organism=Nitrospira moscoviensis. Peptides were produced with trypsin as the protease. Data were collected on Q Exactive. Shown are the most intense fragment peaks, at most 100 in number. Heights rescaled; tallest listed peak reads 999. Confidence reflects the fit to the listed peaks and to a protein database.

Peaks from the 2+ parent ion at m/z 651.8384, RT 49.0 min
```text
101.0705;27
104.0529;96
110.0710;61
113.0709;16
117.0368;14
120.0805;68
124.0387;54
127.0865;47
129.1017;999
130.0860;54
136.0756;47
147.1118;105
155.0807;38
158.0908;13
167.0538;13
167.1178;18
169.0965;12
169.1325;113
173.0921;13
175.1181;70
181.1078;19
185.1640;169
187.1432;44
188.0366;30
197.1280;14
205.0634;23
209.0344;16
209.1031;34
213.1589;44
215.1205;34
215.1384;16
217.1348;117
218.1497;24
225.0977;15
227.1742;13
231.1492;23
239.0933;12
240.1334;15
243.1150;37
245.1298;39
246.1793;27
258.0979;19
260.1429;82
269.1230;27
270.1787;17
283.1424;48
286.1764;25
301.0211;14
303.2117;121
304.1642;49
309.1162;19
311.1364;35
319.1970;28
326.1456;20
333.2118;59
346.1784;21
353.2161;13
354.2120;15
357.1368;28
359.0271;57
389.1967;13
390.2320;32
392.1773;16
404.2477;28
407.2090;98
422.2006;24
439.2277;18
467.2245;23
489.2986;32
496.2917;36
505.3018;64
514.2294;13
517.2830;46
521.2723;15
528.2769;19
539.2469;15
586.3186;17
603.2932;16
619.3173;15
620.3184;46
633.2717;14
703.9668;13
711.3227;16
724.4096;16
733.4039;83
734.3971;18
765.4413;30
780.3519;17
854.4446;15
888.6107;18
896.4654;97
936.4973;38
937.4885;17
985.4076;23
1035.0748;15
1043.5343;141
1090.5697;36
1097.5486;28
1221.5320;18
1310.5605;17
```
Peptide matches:
- MKFYLDTASVK (prob. 99%)
Formula: C60H95N13O17S; Precursor mass error: -5.1 ppm; Bonds covered: 9 of 10; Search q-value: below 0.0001; Order taken from the database: D6-T7
Annotated peaks:
147.1118: y1 +K
246.1793: y2 +V
333.2118: y3 +S
404.2477: y4 +A
620.3184: y6 +DT
733.4039: y7 +L
896.4654: y8 +Y
1043.5343: y9 +F
586.3186: y10++ +K
260.1429: b2 +MK
407.2090: b3 +F
129.1017: y1-H2O
130.0860: y1-NH3
603.2932: y6-NH3
243.1150: b2-NH3
389.1967: b3-H2O
392.1773: YLD internal
439.2277: KFY internal
539.2469: FYLD internal
104.0529: imm. M
120.0805: imm. F
136.0756: imm. Y